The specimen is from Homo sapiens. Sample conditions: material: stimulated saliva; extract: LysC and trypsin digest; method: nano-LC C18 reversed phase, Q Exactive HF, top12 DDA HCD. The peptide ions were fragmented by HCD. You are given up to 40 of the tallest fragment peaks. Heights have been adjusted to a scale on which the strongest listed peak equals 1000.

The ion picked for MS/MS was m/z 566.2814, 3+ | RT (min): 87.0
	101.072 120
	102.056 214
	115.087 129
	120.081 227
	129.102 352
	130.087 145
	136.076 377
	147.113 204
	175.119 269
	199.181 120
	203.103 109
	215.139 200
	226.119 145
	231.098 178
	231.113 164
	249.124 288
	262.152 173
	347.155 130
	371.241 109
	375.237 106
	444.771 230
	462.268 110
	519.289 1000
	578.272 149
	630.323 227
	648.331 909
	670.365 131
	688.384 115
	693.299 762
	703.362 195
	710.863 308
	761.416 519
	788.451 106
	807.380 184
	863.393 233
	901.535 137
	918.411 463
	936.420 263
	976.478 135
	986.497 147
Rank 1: EFYRDPQLEGSLSR (0.99)
Formula: C74H113N21O25; Calculated monoisotopic mass: 1695.8216 Da; Mass error: +0.4 ppm; Bonds covered: 8 of 13; Protein: Envoplakin (EVPL, Q92817); Protein positions: 961-974; Species: Homo sapiens; Precursor neutral mass: 1695.822 Da; Residues whose order the peaks leave open: E1-F2, Y3-Q7
Interpreted peaks: 101.07 imm. Q, 102.06 a_1, 120.08 imm. F, 136.08 imm. Y, 175.12 y_1, 226.12 int PQ, 249.12 a_2, 262.15 y_2, 347.16 b_5-H2O 2+, 375.24 y_3, 462.27 y_4, 519.29 y_5, 578.27 b_4-H2O, 630.32 y_6-H2O, 648.33 y_6, 693.30 b_5-H2O, 710.86 y_12 2+, 761.42 y_7, 918.41 b_7-H2O, 936.42 b_7